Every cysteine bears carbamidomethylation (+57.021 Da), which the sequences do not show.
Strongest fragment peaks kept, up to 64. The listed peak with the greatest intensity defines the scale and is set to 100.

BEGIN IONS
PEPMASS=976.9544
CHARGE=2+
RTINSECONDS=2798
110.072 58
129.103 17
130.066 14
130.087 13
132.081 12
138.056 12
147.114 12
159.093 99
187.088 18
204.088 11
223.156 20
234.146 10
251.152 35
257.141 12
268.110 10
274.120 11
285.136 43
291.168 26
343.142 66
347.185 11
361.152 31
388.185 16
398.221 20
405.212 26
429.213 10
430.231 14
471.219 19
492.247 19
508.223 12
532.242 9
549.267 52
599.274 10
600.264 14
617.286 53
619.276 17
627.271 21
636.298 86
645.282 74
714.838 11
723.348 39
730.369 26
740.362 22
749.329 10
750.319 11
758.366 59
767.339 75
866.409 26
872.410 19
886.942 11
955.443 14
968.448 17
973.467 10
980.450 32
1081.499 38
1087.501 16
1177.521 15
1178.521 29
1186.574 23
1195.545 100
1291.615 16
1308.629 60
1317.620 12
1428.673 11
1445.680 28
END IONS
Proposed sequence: SSWFHLNTNVMSGSNGSK [0.99]
Formula: C83H125N25O28S
Theoretical neutral mass: 1951.8847 Da
Matched intensity: 90%
Measured neutral mass: 1951.894 Da
Order not fixed by the main ion series: S1-W3
Peak identities: 1195.545 (y12); 159.093 (immonium W); 636.298 (y7); 767.339 (y8); 645.282 (b5); 343.142 (b3-H2O); 1308.629 (y13); 758.366 (b6); 110.072 (immonium H); 617.286 (a5); 549.267 (y6); 285.136 (internal FH); 723.348 (y14 2+); 1081.499 (y11); 251.152 (internal HL); 980.450 (y10); 361.152 (b3); 1178.521 (y12-NH3); 1445.680 (y14); 866.409 (y9); 730.369 (a6); 291.168 (y3); 405.212 (y4); 1186.574 (b10); 740.362 (b6-H2O); 627.271 (b5-H2O); 223.156 (internal HL-CO); 398.221 (internal FHL); 492.247 (y5); 471.219 (internal WFH); 872.410 (b7); 968.448 (parent-NH3 2+); 619.276 (y7-NH3); 129.103 (y1-H2O); 1087.501 (b9); 388.185 (y4-NH3); 955.443 (b8-H2O); 130.087 (y1-NH3); 257.141 (internal FH-CO); 147.114 (y1); 1317.620 (b11); 508.223 (b4); 1428.673 (y14-NH3); 274.120 (internal SW); 714.838 (y14-NH3 2+); 750.319 (y8-NH3); 234.146 (y2); 749.329 (y8-H2O); 429.213 (internal NTNV); 973.467 (b8); 532.242 (y6-NH3)

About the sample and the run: Sampled organism(s): Homo sapiens. Note that fragmentation was by HCD.